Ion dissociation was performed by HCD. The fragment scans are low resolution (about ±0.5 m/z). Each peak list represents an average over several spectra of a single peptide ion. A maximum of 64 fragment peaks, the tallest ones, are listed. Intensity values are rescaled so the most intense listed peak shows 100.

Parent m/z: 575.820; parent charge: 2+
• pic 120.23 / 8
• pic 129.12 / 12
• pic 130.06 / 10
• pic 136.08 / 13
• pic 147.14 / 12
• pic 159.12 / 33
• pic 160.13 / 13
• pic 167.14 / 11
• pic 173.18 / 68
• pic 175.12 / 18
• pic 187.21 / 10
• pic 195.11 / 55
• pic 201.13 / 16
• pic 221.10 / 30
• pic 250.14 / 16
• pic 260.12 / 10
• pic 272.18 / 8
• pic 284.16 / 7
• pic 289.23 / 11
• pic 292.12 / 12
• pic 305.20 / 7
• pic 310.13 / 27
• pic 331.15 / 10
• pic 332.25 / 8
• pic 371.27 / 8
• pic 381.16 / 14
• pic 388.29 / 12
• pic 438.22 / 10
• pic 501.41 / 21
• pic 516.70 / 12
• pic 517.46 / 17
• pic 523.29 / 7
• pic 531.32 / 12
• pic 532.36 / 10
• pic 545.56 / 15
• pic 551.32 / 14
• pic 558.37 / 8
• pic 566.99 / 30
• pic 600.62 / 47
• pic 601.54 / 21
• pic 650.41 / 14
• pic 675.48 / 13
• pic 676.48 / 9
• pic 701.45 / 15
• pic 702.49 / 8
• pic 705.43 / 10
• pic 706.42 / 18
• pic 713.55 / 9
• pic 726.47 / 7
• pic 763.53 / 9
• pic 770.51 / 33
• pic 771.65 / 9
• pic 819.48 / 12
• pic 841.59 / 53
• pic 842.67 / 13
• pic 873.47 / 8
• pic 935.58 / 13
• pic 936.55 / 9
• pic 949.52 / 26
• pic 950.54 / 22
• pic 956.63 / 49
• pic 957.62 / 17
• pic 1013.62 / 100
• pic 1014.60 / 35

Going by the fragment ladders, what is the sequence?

The precursor, m/z 575.820 with charge state 2+, has neutral mass 1149.625 Da.

Stepping through the y ions from the C-terminus, beginning from water plus a proton (19.018):
y1 175.12: +156.10 = R
y ion 289.23: +114.11 = possibly N, or G + G
y ion 388.29: +99.06 = V
y ion 501.41: +113.12 = L/I
y ion 600.62: +99.21 = V
y ion 713.55: +112.93 = L/I
y ion 770.51: +56.96 = G
y ion 841.59: +71.08 = A
y ion 956.63: +115.04 = D
y ion 1013.62: +56.99 = G
Interval from the last y ion to the full peptide (MH+): 137.01 = H

Here is the b series, read from the N-terminus and starting from a proton (1.007):
b2 195.11: +194.10 = possibly G + H, or P + P
b3 310.13: +115.02 = D
b4 381.16: +71.03 = A
b5 438.22: +57.06 = G
b6 551.32: +113.10 = L/I
b7 650.41: +99.09 = V
b8 763.53: +113.12 = L/I

These steps get as far as HGDAGLVLV{114.11}R, leaving the gaps open. L is written for L/I.

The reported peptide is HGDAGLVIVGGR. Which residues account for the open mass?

GG weighs 114.043, for the gap of 114.11.
Whole peptide: calculated 1149.625 Da, measured 1149.625.

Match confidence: 99%
Assigned peaks: 1013.62 [y11] | 195.11 [b2] | 841.59 [y9] | 956.63 [y10] | 600.62 [y6] | 1014.60 [y11+i] | 770.51 [y8] | 566.99 [precursor-H2O^2] | 310.13 [b3] | 501.41 [y5] | 601.54 [y6+i] | 175.12 [y1] | 957.62 [y10+i] | 381.16 [b4] | 551.32 [b6] | 650.41 [b7] | 842.67 [y9+i] | 388.29 [y4] | 292.12 [b3-H2O] | 167.14 [a2] | 289.23 [y3] | 438.22 [b5] | 763.53 [b8] | 771.65 [y8+i] | 713.55 [y7] | 371.27 [y4-NH3] | 272.18 [y3-NH3] | 523.29 [a6]